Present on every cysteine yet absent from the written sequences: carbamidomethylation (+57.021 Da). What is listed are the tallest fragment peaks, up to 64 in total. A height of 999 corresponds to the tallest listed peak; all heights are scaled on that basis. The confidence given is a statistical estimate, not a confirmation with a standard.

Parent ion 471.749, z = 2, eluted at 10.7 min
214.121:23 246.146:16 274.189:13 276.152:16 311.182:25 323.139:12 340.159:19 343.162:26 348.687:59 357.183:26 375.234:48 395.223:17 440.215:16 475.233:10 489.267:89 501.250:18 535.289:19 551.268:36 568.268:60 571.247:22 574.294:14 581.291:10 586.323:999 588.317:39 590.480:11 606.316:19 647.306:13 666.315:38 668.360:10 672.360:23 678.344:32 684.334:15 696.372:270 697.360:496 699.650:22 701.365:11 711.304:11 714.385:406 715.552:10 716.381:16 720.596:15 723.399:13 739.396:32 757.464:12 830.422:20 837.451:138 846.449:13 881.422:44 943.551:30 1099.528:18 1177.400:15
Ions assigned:
int NV: 214.12
y2: 276.15
int NVE: 343.16
y6-H2O^2+: 348.69
b3: 357.18
int PNVE: 440.22
y4: 489.27
b5: 568.27
y5: 586.32
y6-H2O: 696.37
y6-NH3: 697.36
y6: 714.39
Possible identities:
#1 DLQPNVEK - confident
Calculated monoisotopic mass: 941.4818 Da
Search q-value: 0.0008
Measured neutral mass: 941.483 Da

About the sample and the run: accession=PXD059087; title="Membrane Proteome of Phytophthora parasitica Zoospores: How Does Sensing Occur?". The specimen is from Phytophthora nicotianae. Experimental condition: material: zoospore flagella membrane fraction; time: zoospore stage; medium: V8 liquid medium, then 2% water agar for 7 days, zoospores released in water; extract: membrane-enriched (Mem-PER), SDS-PAGE gel band in-gel tryptic digest. Digestion protease: trypsin. The mass spectrometer was timsTOF Pro.